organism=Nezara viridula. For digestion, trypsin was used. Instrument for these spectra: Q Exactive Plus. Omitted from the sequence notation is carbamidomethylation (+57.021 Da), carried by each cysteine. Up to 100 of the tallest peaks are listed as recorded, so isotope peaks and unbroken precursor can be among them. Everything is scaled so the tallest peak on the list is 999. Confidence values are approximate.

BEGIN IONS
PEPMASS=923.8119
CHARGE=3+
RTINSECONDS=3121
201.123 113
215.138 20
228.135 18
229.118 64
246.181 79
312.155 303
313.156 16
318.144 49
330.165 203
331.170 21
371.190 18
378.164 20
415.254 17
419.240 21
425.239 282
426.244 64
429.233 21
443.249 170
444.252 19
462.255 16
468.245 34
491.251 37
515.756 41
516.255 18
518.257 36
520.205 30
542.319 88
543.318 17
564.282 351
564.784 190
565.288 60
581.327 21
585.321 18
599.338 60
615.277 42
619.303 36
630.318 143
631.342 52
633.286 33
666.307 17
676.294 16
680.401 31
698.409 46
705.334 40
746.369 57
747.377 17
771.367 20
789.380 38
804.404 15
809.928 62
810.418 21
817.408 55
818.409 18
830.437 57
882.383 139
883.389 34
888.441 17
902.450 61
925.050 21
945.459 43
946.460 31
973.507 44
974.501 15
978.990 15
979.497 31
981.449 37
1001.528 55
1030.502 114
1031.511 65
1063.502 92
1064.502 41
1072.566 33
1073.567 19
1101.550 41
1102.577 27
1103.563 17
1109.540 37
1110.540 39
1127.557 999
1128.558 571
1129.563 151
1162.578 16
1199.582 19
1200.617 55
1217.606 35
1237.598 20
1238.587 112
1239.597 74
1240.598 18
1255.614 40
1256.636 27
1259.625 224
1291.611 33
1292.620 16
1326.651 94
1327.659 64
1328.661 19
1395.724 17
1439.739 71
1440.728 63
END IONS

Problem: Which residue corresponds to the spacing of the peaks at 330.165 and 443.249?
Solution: Gap 113.084: leucine or isoleucine (L/I), residue mass 113.084.

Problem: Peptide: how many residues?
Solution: It contains 26 residues.

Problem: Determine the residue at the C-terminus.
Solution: That is lysine (K).

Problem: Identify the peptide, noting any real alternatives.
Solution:
* DITIVGVDPYGSILAQPPEVNETDVK (near certain)

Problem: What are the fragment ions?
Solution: 246.181 = y2+, 462.255 = y4+, 705.334 = y6+, 804.404 = y7+, 1030.502 = y9+, 515.756 = y9++, 1127.557 = y10+, 564.282 = y10++, 1255.614 = y11+, 1326.651 = y12+, 1439.739 = y13+, 978.990 = y18++, 229.118 = b2+, 330.165 = b3+, 443.249 = b4+, 542.319 = b5+, 599.338 = b6+, 698.409 = b7+, 1217.606 = b12+, 1109.540 = y10-H2O+, 1237.598 = y11-H2O+, 1238.587 = y11-NH3+, 619.303 = y11-H2O++, 312.155 = b3-H2O+, 425.239 = b4-H2O+, 581.327 = b6-H2O+, 680.401 = b7-H2O+, 1199.582 = b12-H2O+, 201.123 = a2+, 415.254 = a4+, 215.138 = int. IT, 318.144 = int. PYG, 371.190 = int. VGVD, 518.257 = int. PYGSI, 631.342 = int. PYGSIL, 666.307 = int. PPEVNE, 313.156 = b3-H2O+ 13C, 331.170 = b3+ 13C, 426.244 = b4-H2O+ 13C, 444.252 = b4+ 13C, 516.255 = y9++ 13C, 543.318 = b5+ 13C, 564.784 = y10++ 13C, 565.288 = y10++ 13C2, 979.497 = y18++ 13C, 1031.511 = y9+ 13C, 1110.540 = y10-H2O+ 13C, 1128.558 = y10+ 13C, 1129.563 = y10+ 13C2, 1239.597 = y11-NH3+ 13C, 1240.598 = y11-NH3+ 13C2, 1327.659 = y12+ 13C, 1328.661 = y12+ 13C2

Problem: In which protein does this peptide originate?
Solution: cystathionine beta-synthase (NEZAVI_LOCUS3919, A0A9P0EAS1), residues 242 to 267.

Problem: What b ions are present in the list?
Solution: b2, b3, b4, b5, b6, b7 and b12.

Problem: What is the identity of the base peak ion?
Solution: Ion y10+ is the peak at m/z 1127.557: the last 10 residues (PPEVNETDVK), charge 1+.